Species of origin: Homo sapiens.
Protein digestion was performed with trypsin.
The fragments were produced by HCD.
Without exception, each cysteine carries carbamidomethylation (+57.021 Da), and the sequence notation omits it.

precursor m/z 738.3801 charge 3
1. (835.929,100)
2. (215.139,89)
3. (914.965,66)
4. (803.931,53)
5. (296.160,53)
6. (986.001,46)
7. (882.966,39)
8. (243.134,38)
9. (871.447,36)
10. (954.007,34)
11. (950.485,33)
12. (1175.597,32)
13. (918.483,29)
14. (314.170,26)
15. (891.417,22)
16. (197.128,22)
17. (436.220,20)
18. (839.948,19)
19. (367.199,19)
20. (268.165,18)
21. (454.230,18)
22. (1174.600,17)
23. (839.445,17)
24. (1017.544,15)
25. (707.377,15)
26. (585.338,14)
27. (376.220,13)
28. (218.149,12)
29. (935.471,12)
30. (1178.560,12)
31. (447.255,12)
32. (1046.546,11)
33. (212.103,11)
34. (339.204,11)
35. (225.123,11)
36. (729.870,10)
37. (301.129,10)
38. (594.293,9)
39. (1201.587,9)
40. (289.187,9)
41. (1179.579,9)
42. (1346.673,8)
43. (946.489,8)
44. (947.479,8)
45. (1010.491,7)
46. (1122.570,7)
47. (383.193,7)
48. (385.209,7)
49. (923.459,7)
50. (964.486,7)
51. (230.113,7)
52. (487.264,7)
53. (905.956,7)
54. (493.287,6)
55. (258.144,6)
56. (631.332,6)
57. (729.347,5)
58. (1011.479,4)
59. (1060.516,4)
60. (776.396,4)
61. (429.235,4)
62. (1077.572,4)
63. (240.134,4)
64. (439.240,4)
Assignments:
y2 +AK 218.15
y3 +A 289.19
y4 +S 376.22
y5 +A 447.26
y6 +M[+15.9949] 594.29
y7 +I 707.38
y9 +SE 923.46
y10 +S 1010.49
y12 +PA 1178.56
y14 +PA 1346.67
y17^2 +PAR 835.93
y18^2 +A 871.45
y19^2 +S 914.97
y20^2 +A 950.49
y21^2 +A 986.00
b2 +EL 243.13
b3 +A 314.17
b4 +A 385.21
y10-CH4SO 946.49
y17-CH4SO^2 803.93
y18-CH4SO^2 839.45
y19-CH4SO^2 882.97
y19-H2O^2 905.96
y20-CH4SO^2 918.48
y21-CH4SO^2 954.01
b2-H2O 225.12
b3-H2O 296.16
b4-H2O 367.20
b5-H2O 454.23
b11-H2O 1017.54
a2 215.14
internal AAS-H2O 212.10
internal AAS 230.11
internal APA 240.13
internal PARPA 493.29
y18-CH4SO^2 13C 839.95
Possible peptides:
#1 ELAASAPARPAPASSEIM[+15.9949]ASAAK [very high]
Modifications: oxidation on M18
Molecular formula: C93H157N27O33S
Monoisotopic mass: 2212.1158 Da
Matched intensity: 75%
Bonds covered: 15 of 22
Organism: Homo sapiens